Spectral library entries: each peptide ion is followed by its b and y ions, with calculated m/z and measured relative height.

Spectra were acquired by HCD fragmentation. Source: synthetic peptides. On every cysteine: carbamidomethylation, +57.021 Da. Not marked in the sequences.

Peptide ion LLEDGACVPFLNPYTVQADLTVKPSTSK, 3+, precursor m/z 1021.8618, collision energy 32
147.11 / 3.0 y1
227.18 / 35.0 b2
234.14 / 4.0 y2
335.19 / 5.0 y3
356.22 / 8.0 b3
422.22 / 5.0 y4
471.24 / 9.0 b4
480.79 / 2.0 y9^2+
519.28 / 100.0 y5
528.27 / 3.0 b5
573.82 / 2.0 y11^2+
599.30 / 10.0 b6
637.85 / 2.0 y12^2+
647.37 / 43.0 y6
737.91 / 4.0 y14^2+
746.44 / 12.0 y7
759.33 / 11.0 b7
819.44 / 2.0 y15^2+
847.49 / 17.0 y8
858.40 / 16.0 b8
867.97 / 18.0 y16^2+
924.99 / 10.0 y17^2+
960.57 / 16.0 y9
981.53 / 4.0 y18^2+
1075.60 / 17.0 y10
1102.52 / 3.0 b10
1103.59 / 44.0 y20^2+
1146.64 / 19.0 y11
1153.13 / 5.0 y21^2+
1215.61 / 2.0 b11
1233.14 / 2.0 y22^2+
1274.70 / 22.0 y12
1297.17 / 1.0 y24^2+
1329.65 / 5.0 b12
1373.76 / 13.0 y13
1474.81 / 12.0 y14
1637.87 / 3.0 y15
1734.93 / 24.0 y16
1848.97 / 6.0 y17

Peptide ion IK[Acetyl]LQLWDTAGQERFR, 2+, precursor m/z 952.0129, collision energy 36
175.12 / 25.0 y1
284.20 / 100.0 b2
322.19 / 10.0 y2
397.28 / 38.0 b3
478.29 / 11.0 y3
482.75 / 35.0 y8^2+
525.34 / 13.0 b4
540.27 / 6.0 y9^2+
633.30 / 9.0 y10^2+
895.47 / 7.0 y14^2+
964.50 / 39.0 y8
1079.52 / 10.0 y9
1265.60 / 8.0 y10

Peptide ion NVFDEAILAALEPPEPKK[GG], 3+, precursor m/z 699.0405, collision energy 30
214.12 / 18.0 b2
261.16 / 2.0 y1
356.70 / 5.0 y5^2+
361.19 / 3.0 b3
405.23 / 61.0 y6^2+
486.30 / 19.0 y3
597.33 / 1.0 y10^2+
605.26 / 1.0 b5
615.35 / 2.0 y4
676.29 / 6.0 b6
712.40 / 13.0 y5
789.38 / 9.0 b7
809.45 / 100.0 y6
810.45 / 37.0 y14^2+
902.46 / 6.0 b8
938.49 / 10.0 y7
941.50 / 3.0 y16^2+
973.50 / 8.0 b9
1044.54 / 9.0 b10
1051.58 / 6.0 y8
1122.62 / 6.0 y9
1193.65 / 6.0 y10
1306.74 / 4.0 y11

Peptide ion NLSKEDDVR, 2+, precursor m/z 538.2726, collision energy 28
175.12 / 6.0 y1
228.13 / 21.0 b2
274.19 / 100.0 y2
315.17 / 5.0 b3
381.19 / 4.0 y6^2+
389.21 / 5.0 y3
424.71 / 24.0 y7^2+
481.25 / 14.0 y8^2+
504.24 / 5.0 y4
572.30 / 3.0 b5
633.28 / 21.0 y5
687.33 / 3.0 b6
761.38 / 18.0 y6
802.36 / 62.0 b7
848.41 / 67.0 y7

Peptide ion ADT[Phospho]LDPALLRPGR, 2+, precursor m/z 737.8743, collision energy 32
175.12 / 2.0 y1
329.19 / 5.0 y3
440.28 / 100.0 y8^2+
497.79 / 5.0 y9^2+
554.34 / 9.0 y10^2+
596.20 / 1.0 b5
598.38 / 1.0 y5
879.55 / 7.0 y8
994.58 / 1.0 y9

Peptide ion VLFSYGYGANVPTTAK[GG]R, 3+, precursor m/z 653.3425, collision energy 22
175.12 / 3.0 y1
213.16 / 27.0 b2
360.23 / 5.0 b3
394.22 / 45.0 y6^2+
417.26 / 1.0 y2
443.76 / 2.0 y7^2+
447.26 / 4.0 b4
488.29 / 2.0 y3
536.30 / 1.0 y9^2+
564.81 / 5.0 y10^2+
589.34 / 5.0 y4
610.32 / 4.0 b5
646.34 / 5.0 y11^2+
667.34 / 2.0 b6
674.85 / 18.0 y12^2+
690.39 / 7.0 y5
756.38 / 20.0 y13^2+
787.44 / 100.0 y6
799.90 / 24.0 y14^2+
830.41 / 3.0 b7
873.43 / 72.0 y15^2+
886.51 / 4.0 y7
887.43 / 4.0 b8
929.98 / 7.0 y16^2+
958.47 / 5.0 b9
1000.55 / 4.0 y8
1072.51 / 18.0 b10
1128.61 / 6.0 y10
1171.58 / 8.0 b11

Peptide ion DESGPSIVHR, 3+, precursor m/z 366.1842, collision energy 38
156.59 / 5.0 y2^2+
175.12 / 93.0 y1
206.13 / 4.0 y3^2+
245.08 / 17.0 b2
262.67 / 2.0 y4^2+
306.18 / 3.0 y5^2+
312.18 / 57.0 y2
354.71 / 14.0 y6^2+
383.22 / 3.0 y7^2+
411.25 / 93.0 y3
524.33 / 43.0 y4
611.36 / 100.0 y5
708.42 / 11.0 y6
765.44 / 2.0 y7